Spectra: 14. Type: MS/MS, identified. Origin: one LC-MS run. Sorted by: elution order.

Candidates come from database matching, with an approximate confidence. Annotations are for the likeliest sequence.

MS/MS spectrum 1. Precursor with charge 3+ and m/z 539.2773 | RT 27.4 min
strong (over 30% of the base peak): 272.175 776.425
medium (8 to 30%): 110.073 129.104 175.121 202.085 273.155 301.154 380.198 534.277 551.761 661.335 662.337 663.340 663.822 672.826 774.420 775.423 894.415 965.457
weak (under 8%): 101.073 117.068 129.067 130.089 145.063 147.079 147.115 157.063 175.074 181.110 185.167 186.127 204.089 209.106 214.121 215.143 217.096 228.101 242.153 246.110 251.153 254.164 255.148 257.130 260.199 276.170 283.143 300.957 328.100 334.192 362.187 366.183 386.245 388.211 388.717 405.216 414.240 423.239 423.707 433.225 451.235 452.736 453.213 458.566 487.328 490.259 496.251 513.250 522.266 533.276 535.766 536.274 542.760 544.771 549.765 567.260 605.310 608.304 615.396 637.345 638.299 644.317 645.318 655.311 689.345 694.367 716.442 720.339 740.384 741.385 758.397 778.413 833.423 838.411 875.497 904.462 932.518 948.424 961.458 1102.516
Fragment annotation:
101.073	immonium Q
110.073	immonium H
175.121	y1
215.143	a2
254.164	y2-H2O
255.148	y2-NH3
272.175	y2
362.187	b3-H2O
366.183	internal HLD
380.198	b3
423.239	a4
433.225	b4-H2O
451.235	b4
453.213	internal SHLD
458.566	y13³⁺
533.276	precursor-H2O³⁺
549.765	b11-H2O²⁺
637.345	y5
663.822	b13-H2O²⁺
672.826	b13²⁺
689.345	b7-H2O
961.458	b10-H2O
Shortlist:
  ELHAGAQANSHLDPR (prob. 90%)
Formula: C67H106N24O23 | Taxon: Leuconostoc gelidum
Probable second peptide in the scan: SGGVIQQETR, charge 2, m/z 537.79; its peaks: b2 145.063, b3 202.085, y2 276.170, b4 301.154, y3 405.216, b5 414.240, y5 661.335, y6 774.420

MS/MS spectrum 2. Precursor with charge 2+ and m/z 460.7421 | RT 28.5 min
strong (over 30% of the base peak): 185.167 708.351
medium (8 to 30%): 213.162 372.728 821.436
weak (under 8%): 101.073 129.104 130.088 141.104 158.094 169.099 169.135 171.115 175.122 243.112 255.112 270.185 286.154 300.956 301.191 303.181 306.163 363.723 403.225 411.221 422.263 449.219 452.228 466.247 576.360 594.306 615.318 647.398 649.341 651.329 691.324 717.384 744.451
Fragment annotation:
158.094	y1-NH3
175.122	y1
255.112	b2-NH3
306.163	y2
403.225	y6²⁺
452.228	precursor-NH3²⁺
615.318	b5
649.341	y5
Shortlist:
  DRLTEMR (prob. 90%)
Formula: C36H65N13O13S

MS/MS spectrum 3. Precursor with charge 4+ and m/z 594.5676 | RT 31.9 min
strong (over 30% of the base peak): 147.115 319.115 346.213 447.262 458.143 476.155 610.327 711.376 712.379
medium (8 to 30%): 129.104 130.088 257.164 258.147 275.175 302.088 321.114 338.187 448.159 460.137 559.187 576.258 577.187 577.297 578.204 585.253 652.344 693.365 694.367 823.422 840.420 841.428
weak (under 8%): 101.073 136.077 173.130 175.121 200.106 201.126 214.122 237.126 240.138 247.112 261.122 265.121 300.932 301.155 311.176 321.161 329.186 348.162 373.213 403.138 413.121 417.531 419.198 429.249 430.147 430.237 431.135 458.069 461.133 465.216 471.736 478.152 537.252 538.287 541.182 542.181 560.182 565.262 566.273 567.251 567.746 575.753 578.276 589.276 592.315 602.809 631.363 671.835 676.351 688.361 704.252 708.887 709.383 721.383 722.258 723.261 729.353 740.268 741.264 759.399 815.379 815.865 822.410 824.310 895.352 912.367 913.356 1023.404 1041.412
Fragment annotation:
175.121	y1
214.122	b2
311.176	y9³⁺
429.249	y4-NH3
471.736	b9-NH3²⁺
538.287	y11²⁺
602.809	y12²⁺
631.363	y6
652.344	y13²⁺
688.361	y20³⁺
708.887	y14²⁺
709.383	y14²⁺ iso1
721.383	y21³⁺
Shortlist:
  VNVSKDNTTIVEGSGDKNAVATR (prob. 90%)
Formula: C97H167N31O38

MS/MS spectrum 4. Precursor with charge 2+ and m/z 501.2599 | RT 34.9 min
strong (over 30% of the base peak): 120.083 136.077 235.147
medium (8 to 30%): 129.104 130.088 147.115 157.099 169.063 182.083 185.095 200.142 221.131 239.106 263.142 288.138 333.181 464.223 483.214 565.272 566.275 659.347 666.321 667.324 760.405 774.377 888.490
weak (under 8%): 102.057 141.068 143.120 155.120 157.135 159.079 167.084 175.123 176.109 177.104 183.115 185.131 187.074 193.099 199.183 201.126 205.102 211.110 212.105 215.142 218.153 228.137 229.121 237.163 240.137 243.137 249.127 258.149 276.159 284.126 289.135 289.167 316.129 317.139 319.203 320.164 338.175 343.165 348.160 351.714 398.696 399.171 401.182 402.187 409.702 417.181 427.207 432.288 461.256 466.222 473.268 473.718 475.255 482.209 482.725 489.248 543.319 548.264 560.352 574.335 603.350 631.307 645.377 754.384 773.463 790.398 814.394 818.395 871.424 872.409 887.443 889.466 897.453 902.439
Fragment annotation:
102.057	immonium E
175.123	y1
200.142	a2
211.110	b2-NH3
228.137	b2
289.167	y2
343.165	b3
401.182	y3-NH3
489.248	y4
659.347	y6
774.377	y7
887.443	y8
Shortlist:
  NLDGLAENR (prob. 90%)
Formula: C40H68N14O16

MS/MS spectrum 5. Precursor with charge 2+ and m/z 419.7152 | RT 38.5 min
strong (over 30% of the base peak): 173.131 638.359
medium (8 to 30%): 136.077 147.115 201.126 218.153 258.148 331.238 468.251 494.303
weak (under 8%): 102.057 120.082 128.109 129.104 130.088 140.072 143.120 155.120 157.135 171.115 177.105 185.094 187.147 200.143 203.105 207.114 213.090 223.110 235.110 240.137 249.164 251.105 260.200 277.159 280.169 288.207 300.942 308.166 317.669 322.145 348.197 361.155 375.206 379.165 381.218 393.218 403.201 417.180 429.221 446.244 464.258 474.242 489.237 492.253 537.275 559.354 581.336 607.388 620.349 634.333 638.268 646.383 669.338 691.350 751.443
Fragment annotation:
120.082	immonium F
129.104	y1-H2O
130.088	y1-NH3
147.115	y1
177.105	a2
200.143	y2-H2O
201.126	y2-NH3
218.153	y2
317.669	y6²⁺
537.275	y5
634.333	y6
691.350	y7
Shortlist:
  FGPGFDAK (prob. 90%)
Formula: C40H55N9O11
Probable second peptide in the scan: SLGLSYAK, charge 2, m/z 419.74; its peaks: b3 258.148, y3 381.218, y4 468.251, y5 581.336, y6 638.359, y7 751.443

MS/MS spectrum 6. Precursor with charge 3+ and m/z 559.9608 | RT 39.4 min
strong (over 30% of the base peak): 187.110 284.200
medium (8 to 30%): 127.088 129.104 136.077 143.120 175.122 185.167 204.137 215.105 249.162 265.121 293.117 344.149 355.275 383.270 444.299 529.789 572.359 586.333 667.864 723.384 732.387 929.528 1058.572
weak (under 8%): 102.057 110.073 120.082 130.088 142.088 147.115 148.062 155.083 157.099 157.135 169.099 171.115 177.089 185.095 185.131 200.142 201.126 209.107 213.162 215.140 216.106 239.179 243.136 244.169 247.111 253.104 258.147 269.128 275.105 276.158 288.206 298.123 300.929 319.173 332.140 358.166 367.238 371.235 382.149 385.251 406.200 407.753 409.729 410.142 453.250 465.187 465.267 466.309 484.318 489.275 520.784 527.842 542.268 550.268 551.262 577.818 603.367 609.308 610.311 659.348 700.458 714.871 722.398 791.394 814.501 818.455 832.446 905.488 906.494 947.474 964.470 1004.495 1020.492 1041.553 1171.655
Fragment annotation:
102.057	immonium E
129.104	internal GV-CO
136.077	immonium Y
157.099	internal GV
175.122	y1
185.167	internal VI-CO
187.110	a2
213.162	internal VI
215.105	b2
215.140	internal IE-CO
216.106	b2 iso1
243.136	internal IE
265.121	internal EY-CO
275.105	internal EY-H2O
288.206	y2
293.117	internal EY
344.149	b3
358.166	internal IED
406.200	internal EYI
407.753	y7²⁺
444.299	y4
465.267	y8²⁺
520.784	y9-H2O²⁺
529.789	y9²⁺
572.359	y5
577.818	y10-NH3²⁺
586.333	y10²⁺
659.348	y11-NH3²⁺
667.864	y11²⁺
700.458	y6
723.384	y12-H2O²⁺
732.387	y12²⁺
814.501	y7
929.528	y8
1041.553	y9-NH3
1058.572	y9
1171.655	y10
Shortlist:
  DVEYIEDNKQGVIR (prob. 99%)
Formula: C72H116N20O26

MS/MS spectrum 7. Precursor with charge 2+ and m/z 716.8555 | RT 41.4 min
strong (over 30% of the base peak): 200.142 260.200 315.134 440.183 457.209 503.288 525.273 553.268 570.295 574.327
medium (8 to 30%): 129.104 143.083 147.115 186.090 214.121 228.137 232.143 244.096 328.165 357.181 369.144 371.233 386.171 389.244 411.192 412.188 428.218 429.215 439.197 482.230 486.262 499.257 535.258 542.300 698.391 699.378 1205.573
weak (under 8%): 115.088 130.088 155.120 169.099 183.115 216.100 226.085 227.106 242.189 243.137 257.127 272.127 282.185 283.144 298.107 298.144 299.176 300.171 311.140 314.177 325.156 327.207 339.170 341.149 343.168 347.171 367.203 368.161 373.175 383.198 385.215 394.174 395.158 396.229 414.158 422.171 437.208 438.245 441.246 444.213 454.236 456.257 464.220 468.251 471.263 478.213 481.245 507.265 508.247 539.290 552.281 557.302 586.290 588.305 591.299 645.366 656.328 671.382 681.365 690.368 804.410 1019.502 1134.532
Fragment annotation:
200.142	a2
228.137	b2
232.143	y2
299.176	b3
347.171	y3
478.213	y4
591.299	y5
690.368	y6
804.410	y7
1019.502	y9
1134.532	y10
1205.573	y11
Shortlist:
  NIADSQNVIMDGR (prob. 90%)
Formula: C57H97N19O22S | Taxon: Leuconostoc gelidum

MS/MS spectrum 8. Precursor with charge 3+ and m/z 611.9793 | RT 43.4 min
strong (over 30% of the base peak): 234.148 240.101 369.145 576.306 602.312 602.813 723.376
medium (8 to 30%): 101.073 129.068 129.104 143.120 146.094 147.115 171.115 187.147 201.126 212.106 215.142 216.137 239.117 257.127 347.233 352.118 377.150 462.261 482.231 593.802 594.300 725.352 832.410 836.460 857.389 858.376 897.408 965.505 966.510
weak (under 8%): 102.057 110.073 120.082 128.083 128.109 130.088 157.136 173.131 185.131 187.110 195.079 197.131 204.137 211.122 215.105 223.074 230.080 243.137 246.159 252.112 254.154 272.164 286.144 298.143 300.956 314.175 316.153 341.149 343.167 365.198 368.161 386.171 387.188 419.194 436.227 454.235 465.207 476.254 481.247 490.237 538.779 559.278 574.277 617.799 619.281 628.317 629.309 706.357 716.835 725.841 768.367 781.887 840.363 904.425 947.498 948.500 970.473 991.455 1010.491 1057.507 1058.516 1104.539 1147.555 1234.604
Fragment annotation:
102.057	immonium E
110.073	immonium H
143.120	a2
171.115	b2
246.159	y2
254.154	b3-H2O
272.164	b3
476.254	y4
574.277	y9²⁺
617.799	y10²⁺
716.835	y12-NH3²⁺
725.352	y12²⁺
768.367	y6
781.887	y13²⁺
832.410	y14²⁺
897.408	y7
1010.491	y8
1147.555	y9
Shortlist:
  GITINTSHIEYETEAR (prob. 90%)
Formula: C78H124N22O29
Probable second peptide in the scan: QQELFNDISK, charge 2, m/z 611.32; its peaks: y1 147.115, y2 234.148, b2 257.127, y3 347.233, b3 386.171, y4 462.261, y5 576.306, y6 723.376, y7 836.460, y8 965.505

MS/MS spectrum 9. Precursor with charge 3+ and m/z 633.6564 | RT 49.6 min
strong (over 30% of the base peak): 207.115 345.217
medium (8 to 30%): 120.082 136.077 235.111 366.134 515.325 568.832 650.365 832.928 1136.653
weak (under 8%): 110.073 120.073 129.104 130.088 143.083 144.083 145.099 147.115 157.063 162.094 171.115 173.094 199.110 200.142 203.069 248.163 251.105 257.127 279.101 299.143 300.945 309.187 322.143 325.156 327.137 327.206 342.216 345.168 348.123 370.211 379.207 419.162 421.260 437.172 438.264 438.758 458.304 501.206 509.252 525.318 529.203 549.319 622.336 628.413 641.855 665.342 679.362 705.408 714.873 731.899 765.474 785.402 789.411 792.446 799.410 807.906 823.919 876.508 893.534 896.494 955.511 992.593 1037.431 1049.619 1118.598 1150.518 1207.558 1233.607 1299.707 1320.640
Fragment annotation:
110.073	immonium H
120.082	immonium F
129.104	y1-H2O
130.088	y1-NH3
136.077	immonium Y
147.115	y1
171.115	internal IG
199.110	internal PT
203.069	internal SD
207.115	a2
235.111	b2
248.163	y2
251.105	internal YS
279.101	internal DY
299.143	internal YY-CO
322.143	b3
327.137	internal YY
327.206	y3-H2O
345.217	y3
348.123	internal SDY-H2O
366.134	internal SDY
419.162	b4-H2O
421.260	internal HIGI
437.172	b4
438.264	y8-H2O²⁺
438.758	y8-NH3²⁺
458.304	y4
515.325	y5
525.318	y10²⁺
529.203	internal SDYY
568.832	y11²⁺
628.413	y6
641.855	y12-NH3²⁺
650.365	y12²⁺
731.899	y13²⁺
765.474	y7
789.411	y14²⁺
823.919	y15-H2O²⁺
832.928	y15²⁺
876.508	y8-NH3
893.534	y8
992.593	y9
1049.619	y10
1136.653	y11
Shortlist:
  SFSDYYSGVQHIGIPTK (prob. 99%)
Formula: C87H127N21O27

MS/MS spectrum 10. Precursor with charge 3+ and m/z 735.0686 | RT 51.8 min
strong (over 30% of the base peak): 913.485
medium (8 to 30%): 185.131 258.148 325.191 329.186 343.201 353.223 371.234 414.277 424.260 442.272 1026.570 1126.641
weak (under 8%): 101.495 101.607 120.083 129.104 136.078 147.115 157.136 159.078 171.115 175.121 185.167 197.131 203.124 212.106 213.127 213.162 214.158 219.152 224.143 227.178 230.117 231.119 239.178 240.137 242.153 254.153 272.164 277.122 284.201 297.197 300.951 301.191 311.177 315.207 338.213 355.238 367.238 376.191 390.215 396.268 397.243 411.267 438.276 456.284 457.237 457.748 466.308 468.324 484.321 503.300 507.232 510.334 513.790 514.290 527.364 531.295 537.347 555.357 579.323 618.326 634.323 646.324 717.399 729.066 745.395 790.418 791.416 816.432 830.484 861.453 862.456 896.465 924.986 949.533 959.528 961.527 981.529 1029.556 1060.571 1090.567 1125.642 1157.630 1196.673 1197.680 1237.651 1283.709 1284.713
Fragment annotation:
175.121	y1
214.158	a2
224.143	b2-H2O
242.153	b2
338.213	b3-NH3
355.238	b3
390.215	y3
438.276	b4-CH4SO
503.300	y4
579.323	y10²⁺
618.326	y5
717.399	y6
729.066	precursor-H2O³⁺
830.484	y7
924.986	y16²⁺
949.533	y17-CH4SO²⁺
959.528	y8
981.529	y17²⁺
1029.556	y18-NH3²⁺
1060.571	y9
1157.630	y10
Shortlist:
  QIIM[+15.9949]TSDKLPTEIVDLQSR (prob. 90%)
Formula: C94H163N25O33S
Probable second peptide in the scan: LASAVLPAVDNLER, charge 2, m/z 734.42; its peaks: b2 185.131, b3 272.164, b4 343.201, b5 442.272, y4 531.295, b6 555.357, y5 646.324, y6 745.395, y7 816.432, y8 913.485, y9 1026.570, y10 1125.642, y11 1196.673, y12 1283.709

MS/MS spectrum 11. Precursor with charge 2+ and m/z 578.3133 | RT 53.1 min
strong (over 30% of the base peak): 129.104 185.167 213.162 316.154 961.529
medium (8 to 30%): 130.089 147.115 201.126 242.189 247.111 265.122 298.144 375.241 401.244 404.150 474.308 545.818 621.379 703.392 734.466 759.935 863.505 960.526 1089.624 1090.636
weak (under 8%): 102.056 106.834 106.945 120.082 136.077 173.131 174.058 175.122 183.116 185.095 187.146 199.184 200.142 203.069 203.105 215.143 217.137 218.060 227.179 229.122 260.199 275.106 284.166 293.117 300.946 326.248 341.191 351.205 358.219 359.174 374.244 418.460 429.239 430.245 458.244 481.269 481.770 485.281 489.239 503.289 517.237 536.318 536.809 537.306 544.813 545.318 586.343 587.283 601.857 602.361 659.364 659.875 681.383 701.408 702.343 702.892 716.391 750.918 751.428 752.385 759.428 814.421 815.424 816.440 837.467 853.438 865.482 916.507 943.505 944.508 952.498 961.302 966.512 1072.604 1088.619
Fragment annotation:
102.056	a1
120.082	immonium F
136.077	immonium Y
175.122	y1
265.122	a2
275.106	b2-H2O
293.117	b2
375.241	y3
404.150	b3-H2O
474.308	y4
517.237	b4-H2O
621.379	y5
734.466	y6
863.505	y7
Shortlist:
  EYELFVTVR (prob. 90%)
Formula: C54H82N12O16
Probable second peptide in the scan: VIISDIKPFNVENLK, charge 3, m/z 577.01; its peaks: y1 147.115, b2 213.162, y2 260.199, b3 326.248, y3 374.244, y4 503.289, y5 602.361, y8 960.526, y9 1088.619

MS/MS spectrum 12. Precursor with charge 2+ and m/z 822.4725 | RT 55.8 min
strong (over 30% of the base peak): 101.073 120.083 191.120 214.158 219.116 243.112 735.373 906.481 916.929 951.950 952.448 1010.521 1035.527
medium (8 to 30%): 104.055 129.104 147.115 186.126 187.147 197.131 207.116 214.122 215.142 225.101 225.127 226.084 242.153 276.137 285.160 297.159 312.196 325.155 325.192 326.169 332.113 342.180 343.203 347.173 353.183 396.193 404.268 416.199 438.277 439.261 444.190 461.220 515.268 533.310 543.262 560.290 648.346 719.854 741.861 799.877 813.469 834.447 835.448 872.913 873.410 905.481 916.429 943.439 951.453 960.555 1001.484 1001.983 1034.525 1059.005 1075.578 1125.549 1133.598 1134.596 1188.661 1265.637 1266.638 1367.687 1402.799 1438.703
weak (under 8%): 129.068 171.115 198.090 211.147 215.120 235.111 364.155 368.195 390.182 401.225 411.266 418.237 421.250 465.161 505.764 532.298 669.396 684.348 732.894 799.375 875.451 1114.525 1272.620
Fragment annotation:
101.073	a1
129.104	y1-H2O
147.115	y1
214.158	a2
225.127	b2-NH3
242.153	b2
325.192	b3-H2O
343.203	b3
418.237	y4
438.277	b4-H2O
439.261	b4-NH3
813.469	precursor-H2O²⁺
960.555	y10
1075.578	y11
1188.661	y12
1402.799	y14
Shortlist:
  QITIIDGSALTLAAEK (prob. 90%)
Formula: C72H126N18O25 | Taxon: Leuconostoc gelidum

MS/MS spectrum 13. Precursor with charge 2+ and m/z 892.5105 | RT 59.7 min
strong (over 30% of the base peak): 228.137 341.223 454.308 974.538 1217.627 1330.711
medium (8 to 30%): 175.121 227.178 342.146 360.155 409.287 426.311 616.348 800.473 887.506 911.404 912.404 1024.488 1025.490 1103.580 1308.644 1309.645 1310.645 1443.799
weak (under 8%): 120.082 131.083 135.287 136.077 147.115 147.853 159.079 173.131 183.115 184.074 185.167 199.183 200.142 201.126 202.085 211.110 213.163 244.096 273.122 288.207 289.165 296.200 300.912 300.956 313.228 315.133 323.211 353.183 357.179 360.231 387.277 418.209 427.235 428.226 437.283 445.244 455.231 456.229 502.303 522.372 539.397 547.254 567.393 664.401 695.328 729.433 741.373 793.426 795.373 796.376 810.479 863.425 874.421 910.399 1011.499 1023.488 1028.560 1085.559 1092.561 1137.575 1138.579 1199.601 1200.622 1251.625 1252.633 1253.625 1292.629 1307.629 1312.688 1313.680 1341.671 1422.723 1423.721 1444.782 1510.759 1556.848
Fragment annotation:
131.083	internal SA-CO
159.079	internal SA
175.121	y1
185.167	internal VI-CO
199.183	internal LI-CO
200.142	a2
211.110	b2-NH3
213.163	internal VI
227.178	internal LI
228.137	b2
244.096	internal NE
288.207	y2
313.228	a3
323.211	b3-H2O
341.223	b3
357.179	internal INE
387.277	y3
426.311	a4
437.283	b4-NH3
454.308	b4
502.303	y4
539.397	a5
567.393	b5
616.348	y5
729.433	y6
800.473	y7
810.479	b7
887.506	y8
974.538	y9
1103.580	y10
1217.627	y11
1313.680	y12-NH3
1330.711	y12
1443.799	y13
Shortlist:
  LNLIINESSALNDVIR (prob. 99%)
Formula: C77H134N22O26

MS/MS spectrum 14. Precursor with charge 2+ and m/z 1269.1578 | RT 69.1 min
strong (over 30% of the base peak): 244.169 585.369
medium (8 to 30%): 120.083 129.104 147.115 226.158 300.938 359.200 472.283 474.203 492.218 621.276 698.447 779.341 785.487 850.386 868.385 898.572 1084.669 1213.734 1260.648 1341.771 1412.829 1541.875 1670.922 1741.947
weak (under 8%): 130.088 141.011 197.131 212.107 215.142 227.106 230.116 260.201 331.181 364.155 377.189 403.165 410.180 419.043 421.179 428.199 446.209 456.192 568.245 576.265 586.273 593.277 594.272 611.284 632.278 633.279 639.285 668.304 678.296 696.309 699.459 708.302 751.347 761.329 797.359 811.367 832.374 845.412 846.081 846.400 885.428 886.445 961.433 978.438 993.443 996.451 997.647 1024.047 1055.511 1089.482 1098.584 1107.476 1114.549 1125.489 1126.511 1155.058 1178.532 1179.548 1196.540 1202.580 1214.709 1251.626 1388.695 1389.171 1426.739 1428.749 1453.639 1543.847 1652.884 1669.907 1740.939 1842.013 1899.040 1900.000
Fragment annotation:
120.083	immonium F
129.104	y1-H2O
130.088	y1-NH3
147.115	y1
212.107	b3-H2O
226.158	y2-H2O
230.116	b3
244.169	y2
359.200	y3
364.155	internal TFD
377.189	b4
410.180	internal FDF
421.179	internal GTFD
472.283	y4
474.203	b5-H2O
492.218	b5
585.369	y5
621.276	b6-H2O
639.285	b6
678.296	b7-H2O
696.309	b7
698.447	y6
779.341	b8-H2O
785.487	y7
797.359	b8
850.386	b9-H2O
868.385	b9
898.572	y8
978.438	b10-H2O
996.451	b10
997.647	y9
1084.669	y10
1107.476	b11-H2O
1125.489	b11
1178.532	b12-H2O
1196.540	b12
1213.734	y11
1260.648	precursor-NH3²⁺
1341.771	y12
1412.829	y13
1453.639	b14
1541.875	y14
1652.884	y15-NH3
1669.907	y15
1670.922	y15 iso1
1740.939	y16
1741.947	y16 iso1
1842.013	y17
1899.040	y18
Shortlist:
  AGTFDFGTAQEAQESVLSILIDPK (prob. 99%)
Formula: C113H177N27O39

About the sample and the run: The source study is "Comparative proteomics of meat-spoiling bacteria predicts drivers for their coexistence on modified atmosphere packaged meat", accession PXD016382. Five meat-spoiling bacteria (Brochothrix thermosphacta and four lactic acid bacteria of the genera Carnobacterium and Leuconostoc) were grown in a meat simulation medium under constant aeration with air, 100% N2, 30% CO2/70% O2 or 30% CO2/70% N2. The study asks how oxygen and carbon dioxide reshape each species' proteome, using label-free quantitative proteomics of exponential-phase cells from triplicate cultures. Conditions of this sample: material: bacterial cells; medium: meat simulation medium; time: exponential growth phase. The protease used was trypsin. Measured on Q Exactive HF-X (HCD).